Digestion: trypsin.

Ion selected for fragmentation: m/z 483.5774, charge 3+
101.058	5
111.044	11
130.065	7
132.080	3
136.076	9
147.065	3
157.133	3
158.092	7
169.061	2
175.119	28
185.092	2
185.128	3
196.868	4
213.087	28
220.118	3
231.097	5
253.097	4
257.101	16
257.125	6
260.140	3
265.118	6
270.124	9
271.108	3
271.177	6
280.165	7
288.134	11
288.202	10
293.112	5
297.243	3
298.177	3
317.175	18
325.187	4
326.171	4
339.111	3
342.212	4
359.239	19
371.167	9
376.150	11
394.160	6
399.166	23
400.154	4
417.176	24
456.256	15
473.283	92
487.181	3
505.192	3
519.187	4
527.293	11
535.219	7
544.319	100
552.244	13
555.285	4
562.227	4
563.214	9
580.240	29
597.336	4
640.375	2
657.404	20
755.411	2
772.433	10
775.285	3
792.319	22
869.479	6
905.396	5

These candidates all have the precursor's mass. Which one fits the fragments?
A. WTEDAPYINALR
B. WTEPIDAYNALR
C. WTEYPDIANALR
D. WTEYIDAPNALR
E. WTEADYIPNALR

C (WTEYPDIANALR).

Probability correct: 0.99
Ion assignments: 544.319 = y5, 473.283 = y4, 580.240 = b4, 175.119 = y1, 213.087 = internal PD, 417.176 = b3, 399.166 = b3-H2O, 792.319 = b6, 657.404 = y6, 359.239 = y3, 456.256 = y4-NH3, 552.244 = a4, 527.293 = y5-NH3, 376.150 = internal YPD, 288.134 = b2, 772.433 = y7, 288.202 = y2, 270.124 = b2-H2O, 136.076 = immonium Y, 158.092 = y1-NH3, 394.160 = internal TEY, 265.118 = internal EY-CO, 271.177 = y2-NH3, 869.479 = y8, 257.125 = internal ANA, 231.097 = internal TE, 293.112 = internal EY, 905.396 = b7, 342.212 = y3-NH3, 562.227 = b4-H2O, 326.171 = internal PDI, 260.140 = a2, 185.128 = internal IA, 157.133 = internal IA-CO, 505.192 = internal EYPD, 185.092 = internal PD-CO, 755.411 = y7-NH3, 640.375 = y6-NH3